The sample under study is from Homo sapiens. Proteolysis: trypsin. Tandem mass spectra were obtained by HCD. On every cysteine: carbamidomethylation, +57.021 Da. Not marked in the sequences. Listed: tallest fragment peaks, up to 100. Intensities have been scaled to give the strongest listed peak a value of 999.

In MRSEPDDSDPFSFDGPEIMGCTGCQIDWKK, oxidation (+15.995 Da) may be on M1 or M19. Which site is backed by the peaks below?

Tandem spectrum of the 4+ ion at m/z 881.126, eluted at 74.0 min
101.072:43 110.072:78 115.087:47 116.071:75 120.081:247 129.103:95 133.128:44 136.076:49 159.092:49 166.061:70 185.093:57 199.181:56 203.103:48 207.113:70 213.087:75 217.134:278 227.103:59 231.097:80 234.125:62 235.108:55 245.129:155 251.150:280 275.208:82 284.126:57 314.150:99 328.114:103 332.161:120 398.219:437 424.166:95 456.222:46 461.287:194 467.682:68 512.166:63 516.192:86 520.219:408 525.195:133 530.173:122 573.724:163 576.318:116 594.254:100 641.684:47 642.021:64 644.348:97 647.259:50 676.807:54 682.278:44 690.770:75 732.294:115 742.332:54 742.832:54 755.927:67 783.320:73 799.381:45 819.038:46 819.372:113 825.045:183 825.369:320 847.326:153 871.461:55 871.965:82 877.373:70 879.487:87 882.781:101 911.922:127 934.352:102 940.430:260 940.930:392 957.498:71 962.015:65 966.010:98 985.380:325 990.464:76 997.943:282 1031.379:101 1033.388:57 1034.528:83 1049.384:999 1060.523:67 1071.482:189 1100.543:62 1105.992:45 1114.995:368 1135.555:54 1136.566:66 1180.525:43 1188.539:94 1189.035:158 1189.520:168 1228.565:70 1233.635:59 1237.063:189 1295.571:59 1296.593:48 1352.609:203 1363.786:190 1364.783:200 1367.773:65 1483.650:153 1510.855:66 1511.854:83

The signal assigned to b4 at 520.219, b9 at 1049.384 and y19^2 at 1114.995 is compatible with M1 and not with M19. It sits on M1: M[Oxidation]RSEPDDSDPFSFDGPEIMGCTGCQIDWKK.

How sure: 99%
Identified fragments:
1049.384 b9
520.219 b4
940.930 y16^2+i
1114.995 y19^2
985.380 b9-CH4SO
997.943 y17^2
217.134 int PF-CO
940.430 y16^2
120.081 F immonium
1352.609 y11
461.287 y3
1237.063 y21^2
1071.482 y18^2
825.045 y21^3
573.724 b10^2
1189.035 y20^2+i
245.129 int PF
847.326 b7
1483.650 y12
525.195 b9^2
911.922 y15^2
530.173 int PDDSD
332.161 int PFS
576.318 y4
732.294 b6
328.114 int PDD
934.352 b8
1031.379 b9-H2O
594.254 int PFSFD
314.150 int PFS-H2O
424.166 b7^2
129.103 y1-H2O
1188.539 y20^2
516.192 b9-H2O^2
275.208 y2
690.770 b12^2
213.087 int PD
207.113 int FS-CO
467.682 b8^2
1136.566 y9+i
1295.571 y10
227.103 int EP
284.126 int GPE
185.093 int PD-CO
235.108 int FS
1135.555 y9
676.807 y11^2
742.832 y12^2+i
742.332 y12^2
647.259 b11^2
159.092 W immonium
456.222 b4-CH4SO
1105.992 y19-H2O^2
101.072 Q immonium